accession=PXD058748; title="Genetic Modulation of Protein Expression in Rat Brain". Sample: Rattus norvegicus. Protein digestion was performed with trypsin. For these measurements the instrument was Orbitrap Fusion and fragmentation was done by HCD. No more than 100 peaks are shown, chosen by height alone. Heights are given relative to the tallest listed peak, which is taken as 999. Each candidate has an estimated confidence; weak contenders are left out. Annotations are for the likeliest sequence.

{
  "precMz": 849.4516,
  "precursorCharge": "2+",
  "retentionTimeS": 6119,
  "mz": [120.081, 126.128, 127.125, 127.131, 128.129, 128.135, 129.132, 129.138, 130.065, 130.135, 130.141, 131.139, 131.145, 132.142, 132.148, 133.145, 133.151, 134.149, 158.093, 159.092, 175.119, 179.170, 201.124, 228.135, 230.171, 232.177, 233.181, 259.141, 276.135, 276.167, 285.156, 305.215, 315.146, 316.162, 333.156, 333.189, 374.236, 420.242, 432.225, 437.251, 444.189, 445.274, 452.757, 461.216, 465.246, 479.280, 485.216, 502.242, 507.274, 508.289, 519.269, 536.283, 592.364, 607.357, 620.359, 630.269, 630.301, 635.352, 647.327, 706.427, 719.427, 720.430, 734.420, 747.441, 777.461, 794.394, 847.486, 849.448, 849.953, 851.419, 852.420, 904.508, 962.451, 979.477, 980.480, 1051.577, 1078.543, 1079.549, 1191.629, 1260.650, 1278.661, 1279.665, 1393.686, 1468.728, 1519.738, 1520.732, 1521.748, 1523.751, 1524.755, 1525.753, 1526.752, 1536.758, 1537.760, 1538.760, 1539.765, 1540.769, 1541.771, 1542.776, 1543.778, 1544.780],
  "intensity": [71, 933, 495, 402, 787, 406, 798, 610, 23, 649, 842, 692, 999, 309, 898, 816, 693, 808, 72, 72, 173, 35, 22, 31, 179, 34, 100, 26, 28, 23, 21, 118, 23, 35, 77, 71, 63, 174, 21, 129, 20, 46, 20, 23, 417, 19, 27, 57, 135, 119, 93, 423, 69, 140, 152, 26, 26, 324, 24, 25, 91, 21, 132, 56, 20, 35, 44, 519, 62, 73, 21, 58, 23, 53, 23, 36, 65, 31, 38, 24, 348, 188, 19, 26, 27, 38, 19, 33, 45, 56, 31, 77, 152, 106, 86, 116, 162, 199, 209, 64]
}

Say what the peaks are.
120.081: immonium F; 126.128: reporter; 127.125: reporter; 127.131: reporter; 128.129: reporter; 128.135: reporter; 129.132: reporter; 129.138: reporter; 130.135: reporter; 130.141: reporter; 131.139: reporter; 131.145: reporter; 132.142: reporter; 132.148: reporter; 133.145: reporter; 133.151: reporter; 134.149: reporter; 158.093: y1-NH3; 159.092: immonium W; 175.119: y1; 259.141: y2-NH3; 276.167: y2; 285.156: internal VQG; 305.215: whole tag; 316.162: y3-NH3; 333.156: internal QGF; 333.189: y3; 420.242: b1; 432.225: internal VQGF; 461.216: internal QGFQ; 479.280: a2; 502.242: y4-NH3; 507.274: b2; 519.269: y4; 592.364: a3; 620.359: b3; 630.301: y5-NH3; 647.327: y5; 719.427: b4; 720.430: b4 13C; 794.394: y6; 847.486: b5; 849.448: prec++; 849.953: prec++ 13C; 851.419: y7; 852.420: y7 13C; 904.508: b6; 962.451: y8-NH3; 979.477: y8; 980.480: y8 13C; 1051.577: b7; 1078.543: y9; 1079.549: y9 13C; 1191.629: y10; 1260.650: y11-H2O; 1278.661: y11; 1279.665: y11 13C

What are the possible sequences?
(tmtpro)-DSIVQGFQWGTR
Match probability: 0.99
Next best: nothing close

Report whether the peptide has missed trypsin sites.
No missed sites.

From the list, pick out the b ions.
b1, b2, b3, b4, b5, b6 and b7.

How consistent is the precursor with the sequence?
Error in ppm: +1.7 (calculated m/z 849.4502).